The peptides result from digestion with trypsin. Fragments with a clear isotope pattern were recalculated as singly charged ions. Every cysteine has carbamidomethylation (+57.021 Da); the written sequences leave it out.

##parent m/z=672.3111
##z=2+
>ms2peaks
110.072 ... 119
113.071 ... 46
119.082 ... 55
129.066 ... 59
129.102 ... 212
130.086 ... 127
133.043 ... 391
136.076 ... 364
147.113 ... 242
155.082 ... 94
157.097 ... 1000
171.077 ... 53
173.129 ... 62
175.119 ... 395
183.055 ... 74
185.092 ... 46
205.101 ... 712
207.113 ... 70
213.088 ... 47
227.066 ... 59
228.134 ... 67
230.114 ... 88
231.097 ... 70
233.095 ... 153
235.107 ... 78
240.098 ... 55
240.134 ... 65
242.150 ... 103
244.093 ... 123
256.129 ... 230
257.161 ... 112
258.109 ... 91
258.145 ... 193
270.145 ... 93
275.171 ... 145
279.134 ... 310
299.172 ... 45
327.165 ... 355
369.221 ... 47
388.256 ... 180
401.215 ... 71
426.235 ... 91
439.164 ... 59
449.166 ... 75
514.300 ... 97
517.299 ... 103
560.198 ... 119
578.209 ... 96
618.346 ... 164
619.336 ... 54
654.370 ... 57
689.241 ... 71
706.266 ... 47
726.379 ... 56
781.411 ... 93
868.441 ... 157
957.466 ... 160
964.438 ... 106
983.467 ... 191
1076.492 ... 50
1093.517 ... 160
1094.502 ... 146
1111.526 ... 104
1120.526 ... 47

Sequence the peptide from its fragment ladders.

The neutral mass of the precursor (m/z 672.3111, 2+) is 1342.608 Da.

y series, reading in from the C-terminus, initial value water plus a proton (19.018):
y1 147.113: +128.095 = K
y2 275.171: +128.058 = Q
y3 388.256: +113.085 = L/I
y4 517.299: +129.043 = E
y5 618.346: +101.047 = T
y6 781.411: +163.065 = Y
y7 868.441: +87.030 = S
y8 983.467: +115.026 = D
y9 1111.526: +128.059 = Q
The gap from the last y ion to the whole peptide (MH+) is 232.09, which corresponds to a gap that may be M + T (this step gives no order)

From these steps alone: [gap 232.09]QDSYTELQK. L is written for L/I.

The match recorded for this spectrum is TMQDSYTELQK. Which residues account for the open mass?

Gap 232.09 -> TM (232.088)
Calculated mass 1342.607 Da; observed 1342.608 Da.

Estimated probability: 0.99
Peaks accounted for:
| m/z | ion |
|---|---|
| 147.11 | y1 |
| 275.17 | y2 |
| 388.26 | y3 |
| 517.30 | y4 |
| 618.35 | y5 |
| 781.41 | y6 |
| 868.44 | y7 |
| 983.47 | y8 |
| 1111.53 | y9 |
| 233.10 | b2 |
| 129.10 | y1-H2O |
| 130.09 | y1-NH3 |
| 257.16 | y2-H2O |
| 258.15 | y2-NH3 |
| 1093.52 | y9-H2O |
| 1094.50 | y9-NH3 |
| 205.10 | a2 |
| 136.08 | Y immonium |